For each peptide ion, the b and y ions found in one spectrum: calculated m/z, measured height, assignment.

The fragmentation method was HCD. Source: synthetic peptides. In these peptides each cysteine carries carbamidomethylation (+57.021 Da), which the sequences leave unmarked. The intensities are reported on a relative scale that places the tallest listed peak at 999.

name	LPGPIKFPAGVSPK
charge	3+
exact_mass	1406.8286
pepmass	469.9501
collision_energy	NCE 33
#mass	INTENSITY	Annotation
147.113	999	y1
211.144	635	b2
244.166	830	y2
328.192	839	y7 2+
331.198	368	y3
487.287	327	y5
558.325	387	y6
570.842	342	y11 2+
599.353	695	y12 2+
647.880	352	y13 2+
655.377	732	y7
802.446	346	y8
//

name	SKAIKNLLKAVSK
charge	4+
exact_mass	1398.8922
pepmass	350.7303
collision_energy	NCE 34
#mass	INTENSITY	Annotation
147.113	592	y1
167.110	8	y3 2+
202.629	29	y4 2+
216.134	646	b2
234.145	999	y2
264.679	15	b5 2+
266.676	57	y5 2+
287.171	272	b3
321.700	52	b6 2+
323.218	101	y6 2+
333.213	319	y3
334.222	60	y9 3+
371.917	31	y10 3+
378.242	31	b7 2+
379.760	62	y7 2+
395.596	46	y11 3+
400.255	143	b4
404.250	554	y4
434.784	20	b8 2+
436.782	56	y8 2+
500.829	130	y9 2+
528.350	54	b5
532.345	316	y5
534.350	26	b10 2+
557.371	41	y10 2+
592.890	12	y11 2+
627.401	216	b12 2+
642.393	40	b6
645.429	180	y6
755.477	47	b7
758.513	41	y7
868.561	16	b8
872.556	50	y8
//

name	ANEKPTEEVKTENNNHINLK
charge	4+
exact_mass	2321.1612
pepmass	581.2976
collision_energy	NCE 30
#mass	INTENSITY	Annotation
147.113	273	y1
186.087	352	b2
244.166	69	y4 2+
260.197	92	y2
312.695	70	y5 2+
315.130	200	b3
374.240	121	y3
442.237	102	y11 3+
475.260	365	y12 3+
487.324	225	y4
563.791	416	b10 2+
598.805	466	y10 2+
612.622	153	b16 3+
624.383	171	y5
627.322	999	y16 3+
641.325	121	b6
662.852	374	y11 2+
670.020	429	y17 3+
688.331	325	b18 3+
712.386	145	y12 2+
713.034	173	y18 3+
726.026	141	b19 3+
735.857	108	b13 2+
738.426	90	y6
776.908	144	y13 2+
792.879	152	b14 2+
841.429	144	y14 2+
891.953	145	y15 2+
899.411	270	b8
940.479	318	y16 2+
998.479	120	b9
//

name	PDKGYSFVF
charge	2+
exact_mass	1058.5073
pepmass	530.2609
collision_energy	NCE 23
#mass	INTENSITY	Annotation
166.086	586	y1
213.087	25	b2
265.155	226	y2
341.182	53	b3
398.187	186	b7 2+
412.223	11	y3
447.721	999	b8 2+
499.255	20	y4
561.267	90	b5
648.299	79	b6
719.340	8	y6
795.367	581	b7
847.435	39	y7
894.436	721	b8
962.462	52	y8
//

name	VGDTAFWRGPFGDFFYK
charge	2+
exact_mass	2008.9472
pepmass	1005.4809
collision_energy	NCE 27
#mass	INTENSITY	Annotation
147.113	248	y1
272.124	65	b3
310.176	586	y2
444.209	59	b5
457.245	204	y3
591.277	83	b6
604.313	667	y4
703.828	194	b13 2+
719.340	70	y5
776.361	159	y6
777.357	334	b7
777.362	334	b14 2+
783.880	132	y12 2+
819.399	58	y13 2+
850.896	135	b15 2+
869.922	999	y14 2+
923.430	51	y7
927.436	154	y15 2+
932.428	101	b16 2+
933.458	210	b8
955.947	121	y16 2+
990.479	60	b9
1020.483	53	y8
1077.504	207	y9
1233.605	114	y10
1234.600	169	b11
1291.622	50	b12
1406.649	536	b13
1419.684	128	y11
1553.717	200	b14
1566.753	83	y12
1700.786	442	b15
1863.849	165	b16
//

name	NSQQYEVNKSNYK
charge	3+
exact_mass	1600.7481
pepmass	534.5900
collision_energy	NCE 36
#mass	INTENSITY	Annotation
147.113	598	y1
202.082	590	b2
310.176	431	y2
377.198	492	y6 2+
491.254	332	y8 2+
511.251	699	y4
572.785	501	y9 2+
639.346	578	y5
753.389	999	y6
852.457	853	y7
981.500	361	y8
1144.563	513	y9
//

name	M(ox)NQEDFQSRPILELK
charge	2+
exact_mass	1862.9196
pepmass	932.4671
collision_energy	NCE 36
#mass	INTENSITY	Annotation
147.113	999	y1
260.197	862	y2
262.086	823	b2
389.239	213	y3
390.144	404	b3
502.324	160	y4
576.741	125	b9 2+
615.864	160	y10 2+
712.460	225	y6
955.594	411	y8
1083.652	358	y9
1230.720	513	y10
1345.747	615	y11
1474.790	559	y12
1602.849	198	y13
//

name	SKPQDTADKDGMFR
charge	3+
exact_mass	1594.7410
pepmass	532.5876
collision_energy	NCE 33
#mass	INTENSITY	Annotation
157.097	4	b3 2+
175.119	40	y1
216.134	156	b2
313.187	3	b3
322.187	19	y2
377.189	33	y6 2+
434.703	21	y7 2+
453.228	14	y3
470.221	11	y8 2+
486.243	3	b9 2+
510.249	205	y4
520.745	67	y9 2+
543.757	6	b10 2+
556.273	13	b5
578.259	78	y10 2+
625.276	176	y5
642.288	120	y11 2+
657.320	4	b6
690.814	999	y12 2+
728.357	4	b7
753.371	91	y6
843.384	15	b8
868.398	62	y7
939.435	48	y8
1040.483	58	y9
1155.510	138	y10
1283.568	19	y11
//

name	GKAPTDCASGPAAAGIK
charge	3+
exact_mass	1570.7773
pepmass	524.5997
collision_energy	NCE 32
#mass	INTENSITY	Annotation
147.113	115	y1
186.124	365	b2
228.134	32	b5 2+
257.161	135	b3
260.197	27	y2
285.648	33	b6 2+
314.195	951	y7 2+
317.218	168	y3
342.706	237	y8 2+
354.214	18	b4
365.663	105	b7 2+
386.222	43	y9 2+
388.255	227	y4
401.182	51	b8 2+
444.698	58	b9 2+
455.261	34	b5
459.293	309	y5
473.208	47	b10 2+
501.755	18	y11 2+
521.735	11	b11 2+
530.330	397	y6
557.253	14	b12 2+
570.288	155	b6
627.382	938	y7
628.290	9	b14 2+
658.319	101	y14 2+
684.404	789	y8
693.838	56	y15 2+
730.319	231	b7
771.436	999	y9
801.356	185	b8
842.473	186	y10
888.388	74	b9
945.409	94	b10
1002.504	21	y11
1117.531	22	y12
1184.536	8	b13
1218.578	14	y13
//

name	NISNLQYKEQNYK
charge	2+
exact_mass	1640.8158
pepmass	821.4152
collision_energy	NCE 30
#mass	INTENSITY	Annotation
147.113	165	y1
228.134	710	b2
310.176	188	y2
315.166	271	b3
424.219	150	y3
429.209	172	b4
542.293	318	b5
552.278	184	y4
607.314	71	y9 2+
664.336	171	y10 2+
666.831	38	b11 2+
670.352	77	b6
681.320	354	y5
707.852	999	y11 2+
748.362	42	b12 2+
764.394	184	y12 2+
809.415	358	y6
833.415	50	b7
961.510	15	b8
972.479	525	y7
1090.553	79	b9
1100.537	405	y8
1213.621	243	y9
1218.611	63	b10
1327.664	187	y10
1332.654	67	b11
1414.696	496	y11
1495.718	17	b12
//